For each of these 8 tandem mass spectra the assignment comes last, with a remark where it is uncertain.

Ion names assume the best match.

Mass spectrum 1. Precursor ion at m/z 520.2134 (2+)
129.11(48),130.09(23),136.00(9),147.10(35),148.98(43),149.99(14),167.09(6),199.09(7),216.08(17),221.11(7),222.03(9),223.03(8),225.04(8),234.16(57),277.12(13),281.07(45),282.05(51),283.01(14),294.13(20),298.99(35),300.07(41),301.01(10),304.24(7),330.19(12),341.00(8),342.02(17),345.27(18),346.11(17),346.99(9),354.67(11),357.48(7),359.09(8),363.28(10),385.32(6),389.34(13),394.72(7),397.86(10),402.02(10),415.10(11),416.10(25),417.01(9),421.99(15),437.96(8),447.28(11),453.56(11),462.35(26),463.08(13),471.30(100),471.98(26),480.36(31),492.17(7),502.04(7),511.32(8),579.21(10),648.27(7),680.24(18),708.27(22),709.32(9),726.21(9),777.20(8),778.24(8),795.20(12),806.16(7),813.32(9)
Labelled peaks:
  129.11 y1-H2O
  147.10 y1
  216.08 y2-H2O
  234.16 y2
  277.12 b2-NH3
  281.07 y5-H3PO4^2+
  294.13 b2
  345.27 y3-H2O
  363.28 y3 or b3-H2O
  471.30 parent-H3PO4^2+
  492.17 b4-H2O
  511.32 parent-H2O^2+
  579.21 b5-H3PO4
  648.27 y6-H3PO4
  708.27 b6-H3PO4
  709.32 b6-H3PO4 iso1
  795.20 b7-H3PO4
  806.16 b6
Peptide call: HRSES[+79.9663]ESK
Chance of being right: 0.55
Alternative assignments: HRS[+79.9663]ESESK 0.45
From protein: Serine/arginine repetitive matrix protein 2 (Srrm2, Q8BTI8) | Taxon: Mus musculus

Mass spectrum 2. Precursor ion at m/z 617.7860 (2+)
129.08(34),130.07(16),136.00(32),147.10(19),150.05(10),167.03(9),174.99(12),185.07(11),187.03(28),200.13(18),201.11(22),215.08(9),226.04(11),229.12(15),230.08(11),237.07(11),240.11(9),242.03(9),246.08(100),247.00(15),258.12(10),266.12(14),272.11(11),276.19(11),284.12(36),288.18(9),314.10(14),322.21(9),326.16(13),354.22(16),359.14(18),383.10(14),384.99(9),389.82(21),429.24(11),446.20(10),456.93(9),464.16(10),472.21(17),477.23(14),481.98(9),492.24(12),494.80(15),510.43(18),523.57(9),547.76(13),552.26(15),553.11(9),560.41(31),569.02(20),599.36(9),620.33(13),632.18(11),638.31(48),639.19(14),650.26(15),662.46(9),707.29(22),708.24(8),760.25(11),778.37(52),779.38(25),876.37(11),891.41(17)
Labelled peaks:
  129.08 y1-H2O
  147.10 y1
  229.12 b2-NH3
  246.08 b2
  266.12 y2-H2O
  284.12 y2
  359.14 b3
  383.10 y3
  552.26 y10^2+
  620.33 y6-H2O
  638.31 y6
  639.19 y6 iso1
  707.29 y7-H3PO4
  708.24 y7-H3PO4 iso1
  778.37 y8-H3PO4
  779.38 y8-H3PO4 iso1
  876.37 y8
  891.41 y9-H3PO4
Peptide call: MNIAS[+79.9663]PGTVHK
Chance of being right: 0.99
Calculated monoisotopic mass: 1233.5577 Da | Backbone bonds with an ion: 7 of 10 | From protein: SNF-related serine/threonine-protein kinase (Snrk, Q8VDU5) | Taxon: Mus musculus

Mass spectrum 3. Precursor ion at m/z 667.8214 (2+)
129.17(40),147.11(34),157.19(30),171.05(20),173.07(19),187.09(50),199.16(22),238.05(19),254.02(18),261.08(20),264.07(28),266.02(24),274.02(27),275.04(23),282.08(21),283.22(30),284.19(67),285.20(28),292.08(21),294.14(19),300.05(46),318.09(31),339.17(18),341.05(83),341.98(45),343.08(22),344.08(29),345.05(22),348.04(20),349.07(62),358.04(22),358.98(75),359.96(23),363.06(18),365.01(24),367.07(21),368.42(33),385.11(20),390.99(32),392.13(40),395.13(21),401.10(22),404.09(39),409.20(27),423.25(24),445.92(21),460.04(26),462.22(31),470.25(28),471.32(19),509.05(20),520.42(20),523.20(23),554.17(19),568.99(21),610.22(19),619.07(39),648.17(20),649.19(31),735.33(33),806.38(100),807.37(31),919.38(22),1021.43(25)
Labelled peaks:
  129.17 y1-H2O
  147.11 y1
  199.16 b2-H2O
  284.19 y2
  300.05 b3-H2O
  318.09 b3
  368.42 y7-H3PO4^2+
  470.25 y4
  619.07 parent-H3PO4^2+
  735.33 y7-H3PO4
  806.38 y8-H3PO4
  807.37 y8-H3PO4 iso1
  919.38 y9-H3PO4
Peptide call: ESTIAS[+79.9663]PVSVHK
Chance of being right: 0.98
Calculated monoisotopic mass: 1333.6279 Da | Backbone bonds with an ion: 4 of 11 | From protein: RNA-binding protein 28 (Rbm28, Q8CGC6) | Taxon: Mus musculus

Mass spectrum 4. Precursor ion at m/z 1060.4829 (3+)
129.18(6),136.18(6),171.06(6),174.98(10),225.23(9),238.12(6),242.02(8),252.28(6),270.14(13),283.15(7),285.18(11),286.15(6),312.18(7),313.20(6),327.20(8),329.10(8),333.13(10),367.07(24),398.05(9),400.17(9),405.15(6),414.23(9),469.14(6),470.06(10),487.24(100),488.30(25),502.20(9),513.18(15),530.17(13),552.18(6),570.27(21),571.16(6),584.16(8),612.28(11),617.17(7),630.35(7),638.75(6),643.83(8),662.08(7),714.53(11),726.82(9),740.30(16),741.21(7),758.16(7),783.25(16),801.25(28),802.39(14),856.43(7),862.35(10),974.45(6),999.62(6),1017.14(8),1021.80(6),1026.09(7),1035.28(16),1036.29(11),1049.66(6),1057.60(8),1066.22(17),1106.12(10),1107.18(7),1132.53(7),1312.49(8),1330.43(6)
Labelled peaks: none made
Peptide call: not identified

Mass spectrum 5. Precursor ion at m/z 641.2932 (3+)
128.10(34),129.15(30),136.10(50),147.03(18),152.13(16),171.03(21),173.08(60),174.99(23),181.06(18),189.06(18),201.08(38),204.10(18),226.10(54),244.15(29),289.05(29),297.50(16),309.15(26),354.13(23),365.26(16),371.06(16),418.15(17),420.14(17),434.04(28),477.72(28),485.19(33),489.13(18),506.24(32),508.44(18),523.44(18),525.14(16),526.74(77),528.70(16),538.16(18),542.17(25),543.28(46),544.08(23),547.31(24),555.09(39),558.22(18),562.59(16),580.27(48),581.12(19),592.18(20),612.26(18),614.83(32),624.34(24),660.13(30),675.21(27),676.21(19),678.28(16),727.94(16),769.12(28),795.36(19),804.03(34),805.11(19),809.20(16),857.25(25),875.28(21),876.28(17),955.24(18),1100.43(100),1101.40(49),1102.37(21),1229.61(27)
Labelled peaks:
  173.08 a2
  174.99 y1
  201.08 b2
  289.05 y2
  371.06 b4-H3PO4
  418.15 y3
  485.19 y12^3+
  538.16 a5
  547.31 y4
  614.83 y10^2+
  624.34 b11^2+
  675.21 y5
  857.25 y7-H2O
  875.28 y7
  1100.43 y9
  1101.40 y9 iso1
Peptide call: VTST[+79.9663]PQKPQAEQEENR
Chance of being right: 0.75
Alternative assignments: VTS[+79.9663]TPQKPQAEQEENR 0.20
From protein: Anaphase-promoting complex subunit 1 (Anapc1, P53995) | Taxon: Mus musculus

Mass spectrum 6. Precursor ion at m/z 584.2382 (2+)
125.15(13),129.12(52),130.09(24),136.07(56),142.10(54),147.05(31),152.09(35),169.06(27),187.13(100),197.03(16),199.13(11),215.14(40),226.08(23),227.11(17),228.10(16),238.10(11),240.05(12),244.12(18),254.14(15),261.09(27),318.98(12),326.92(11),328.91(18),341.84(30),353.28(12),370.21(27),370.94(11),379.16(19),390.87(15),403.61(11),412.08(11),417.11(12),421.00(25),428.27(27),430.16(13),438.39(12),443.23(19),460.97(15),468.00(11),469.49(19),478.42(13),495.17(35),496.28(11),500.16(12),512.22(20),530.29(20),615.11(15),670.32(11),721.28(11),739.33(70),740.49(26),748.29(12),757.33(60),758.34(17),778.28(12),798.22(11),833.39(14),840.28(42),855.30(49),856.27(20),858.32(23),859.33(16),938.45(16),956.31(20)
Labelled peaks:
  129.12 y1-H2O
  147.05 y1
  187.13 a2
  197.03 b2-H2O
  215.14 b2
  244.12 a3 or y2-NH3
  254.14 b3-H2O
  261.09 y2
  421.00 b4-H2O
  443.23 y4-H3PO4
  530.29 y5-H3PO4
  798.22 y7-H3PO4
  855.30 y8-H3PO4
  856.27 y8-H3PO4 iso1
  956.31 y9-H3PO4
Peptide call: LTGS[+79.9663]TSS[+79.9663]LNK
Chance of being right: 0.45
Alternative assignments: LTGS[+79.9663]TS[+79.9663]SLNK 0.30; LTGST[+79.9663]SS[+79.9663]LNK 0.10; LTGST[+79.9663]S[+79.9663]SLNK 0.10
From protein: Exocyst complex component 1 (Exoc1, Q8R3S6) | Taxon: Mus musculus

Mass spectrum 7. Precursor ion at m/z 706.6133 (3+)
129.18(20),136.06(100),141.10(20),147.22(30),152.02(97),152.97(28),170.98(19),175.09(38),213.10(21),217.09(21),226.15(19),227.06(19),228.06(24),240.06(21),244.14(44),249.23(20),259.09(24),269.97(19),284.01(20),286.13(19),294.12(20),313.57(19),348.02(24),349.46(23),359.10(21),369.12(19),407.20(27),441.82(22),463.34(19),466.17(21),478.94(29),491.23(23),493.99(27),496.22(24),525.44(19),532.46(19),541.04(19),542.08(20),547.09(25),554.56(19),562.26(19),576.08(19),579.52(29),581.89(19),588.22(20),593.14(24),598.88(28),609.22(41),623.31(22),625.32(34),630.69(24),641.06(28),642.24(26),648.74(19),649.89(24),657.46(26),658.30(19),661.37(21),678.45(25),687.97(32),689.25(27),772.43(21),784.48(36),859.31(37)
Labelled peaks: none made
Peptide call: no confident match

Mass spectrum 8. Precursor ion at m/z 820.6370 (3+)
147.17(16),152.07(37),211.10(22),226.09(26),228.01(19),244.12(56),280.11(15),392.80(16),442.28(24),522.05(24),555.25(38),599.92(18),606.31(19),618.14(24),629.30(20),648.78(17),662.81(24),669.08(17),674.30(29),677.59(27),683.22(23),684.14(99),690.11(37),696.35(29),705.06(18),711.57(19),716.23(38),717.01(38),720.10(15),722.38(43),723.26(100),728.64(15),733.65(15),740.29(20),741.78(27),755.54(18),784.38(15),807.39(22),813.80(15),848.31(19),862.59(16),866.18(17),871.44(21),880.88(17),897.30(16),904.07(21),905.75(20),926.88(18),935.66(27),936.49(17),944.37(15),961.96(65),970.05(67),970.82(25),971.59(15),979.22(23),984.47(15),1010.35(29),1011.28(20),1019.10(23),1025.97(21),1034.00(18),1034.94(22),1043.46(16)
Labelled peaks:
  147.17 y1
  211.10 b2-NH3
  226.09 y2-H2O
  228.01 b2
  244.12 y2
  662.81 y11-H3PO4^2+
  683.22 b6-H3PO4
  716.23 b11-H2O^2+
  784.38 y7-H3PO4 or b7-H3PO4
  984.47 y16-H3PO4^2+
Peptide call: VQS[+79.9663]QEETRS[+79.9663]DEEDRAS[+79.9663]EPK
Chance of being right: 0.75
Alternative assignments: VQSQEET[+79.9663]RS[+79.9663]DEEDRAS[+79.9663]EPK 0.15; VQS[+79.9663]QEET[+79.9663]RSDEEDRAS[+79.9663]EPK 0.10
From protein: Zinc finger CCCH domain-containing protein 18 (Zc3h18, Q0P678) | Taxon: Mus musculus

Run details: Species: Mus musculus. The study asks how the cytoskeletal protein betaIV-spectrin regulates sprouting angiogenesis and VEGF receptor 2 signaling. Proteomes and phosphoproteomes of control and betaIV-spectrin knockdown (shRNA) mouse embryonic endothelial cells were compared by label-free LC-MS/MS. What were the spectra measured on? Orbitrap Fusion Lumos. Low-resolution MS/MS; allow 0.5 m/z on fragment masses.